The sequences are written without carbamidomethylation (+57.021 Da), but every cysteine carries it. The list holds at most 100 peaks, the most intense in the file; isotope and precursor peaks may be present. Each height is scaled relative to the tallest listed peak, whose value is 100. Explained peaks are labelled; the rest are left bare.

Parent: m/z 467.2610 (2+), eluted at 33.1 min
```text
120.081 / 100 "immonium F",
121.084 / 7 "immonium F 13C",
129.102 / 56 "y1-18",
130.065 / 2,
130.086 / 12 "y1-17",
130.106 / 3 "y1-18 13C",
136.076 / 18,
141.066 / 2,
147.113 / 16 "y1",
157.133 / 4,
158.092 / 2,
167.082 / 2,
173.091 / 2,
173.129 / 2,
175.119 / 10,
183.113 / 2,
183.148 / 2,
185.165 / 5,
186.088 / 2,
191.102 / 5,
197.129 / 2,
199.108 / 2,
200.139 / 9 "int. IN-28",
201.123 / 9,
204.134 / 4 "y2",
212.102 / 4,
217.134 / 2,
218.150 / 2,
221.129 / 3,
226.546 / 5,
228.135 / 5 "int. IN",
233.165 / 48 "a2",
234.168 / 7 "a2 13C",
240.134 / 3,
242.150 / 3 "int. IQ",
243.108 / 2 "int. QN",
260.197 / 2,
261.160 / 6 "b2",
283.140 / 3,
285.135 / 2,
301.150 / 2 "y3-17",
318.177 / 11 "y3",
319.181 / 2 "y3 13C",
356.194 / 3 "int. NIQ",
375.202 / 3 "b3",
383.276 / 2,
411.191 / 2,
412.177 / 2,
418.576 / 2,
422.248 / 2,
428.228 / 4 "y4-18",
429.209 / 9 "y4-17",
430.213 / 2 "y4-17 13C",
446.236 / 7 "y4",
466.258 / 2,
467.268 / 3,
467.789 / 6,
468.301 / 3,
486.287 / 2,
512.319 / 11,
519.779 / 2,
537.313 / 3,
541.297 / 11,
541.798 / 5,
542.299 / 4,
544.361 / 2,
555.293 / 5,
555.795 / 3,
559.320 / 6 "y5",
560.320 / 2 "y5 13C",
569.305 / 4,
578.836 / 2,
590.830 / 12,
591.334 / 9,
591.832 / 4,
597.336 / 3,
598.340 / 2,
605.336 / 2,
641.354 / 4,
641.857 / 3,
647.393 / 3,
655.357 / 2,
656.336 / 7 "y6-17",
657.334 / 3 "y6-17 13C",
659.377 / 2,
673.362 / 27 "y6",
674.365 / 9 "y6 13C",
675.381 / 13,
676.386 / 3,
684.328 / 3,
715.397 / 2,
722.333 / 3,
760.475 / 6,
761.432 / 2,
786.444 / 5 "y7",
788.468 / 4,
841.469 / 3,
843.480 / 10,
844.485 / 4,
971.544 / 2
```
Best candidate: FINIQNGK, 0.99
Mods: none | Calculated mass: 932.5080 Da | Error: -0.6 ppm | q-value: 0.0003 | Taxon: Fervidobacterium pennivorans | Residues the ladder does not order: none

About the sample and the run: The sample comes from Fervidobacterium pennivorans DSM 9078. Sample conditions: strain: DSM 9078; genome: CP003260. Proteins were digested with trypsin. Spectra from Orbitrap Exploris 480.